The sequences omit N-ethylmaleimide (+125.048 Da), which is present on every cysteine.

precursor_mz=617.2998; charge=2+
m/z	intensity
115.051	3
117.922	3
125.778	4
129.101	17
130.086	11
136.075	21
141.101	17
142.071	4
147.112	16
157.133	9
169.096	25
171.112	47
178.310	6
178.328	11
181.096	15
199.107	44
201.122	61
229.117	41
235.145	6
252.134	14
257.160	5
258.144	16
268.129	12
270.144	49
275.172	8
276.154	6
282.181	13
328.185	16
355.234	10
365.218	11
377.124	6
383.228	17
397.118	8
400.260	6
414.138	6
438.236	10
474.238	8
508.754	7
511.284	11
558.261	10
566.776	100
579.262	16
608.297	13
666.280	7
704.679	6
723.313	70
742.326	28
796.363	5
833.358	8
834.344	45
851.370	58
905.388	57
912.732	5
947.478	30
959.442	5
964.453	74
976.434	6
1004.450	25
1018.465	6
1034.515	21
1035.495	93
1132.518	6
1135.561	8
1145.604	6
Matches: {"TPALQGCYQK": 0.99}
Modified residues: only the fixed ones | Error: -0.7 ppm | Matched intensity: 65% | Bonds covered: 8 of 9 | Measured neutral mass: 1232.585 Da | Order taken from the database: G6-C7
Marked peaks: y1-H2O (129.10) | y1-NH3 (130.09) | imm Y (136.08) | internal PA-CO (141.10) | y1 (147.11) | internal PA (169.10) | a2 (171.11) | b2-H2O (181.10) | b2 (199.11) | b3-H2O (252.13) | y2-H2O (257.16) | y2-NH3 (258.14) | b3 (270.14) | y2 (275.17) | internal PAL (282.18) | a4 (355.23) | b4-H2O (365.22) | b4 (383.23) | y3 (438.24) | b5 (511.28) | y9-NH3^2 (558.26) | y9^2 (566.78) | p-H2O^2 (608.30) | y5 (723.31) | b7 (796.36) | y6-NH3 (834.34) | y6 (851.37) | y7 (964.45) | y8-NH3 (1018.47) | y8 (1035.50)

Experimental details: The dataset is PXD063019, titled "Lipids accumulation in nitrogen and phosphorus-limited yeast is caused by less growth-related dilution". The study's record names Yarrowia lipolytica and Rhodotorula toruloides. Recorded for this sample: strain: IFO0880; material: cells; method: label-free data-dependent acquisition, Orbitrap Fusion Lumos. Enzymatic digestion was performed using trypsin. Fragmentation: HCD.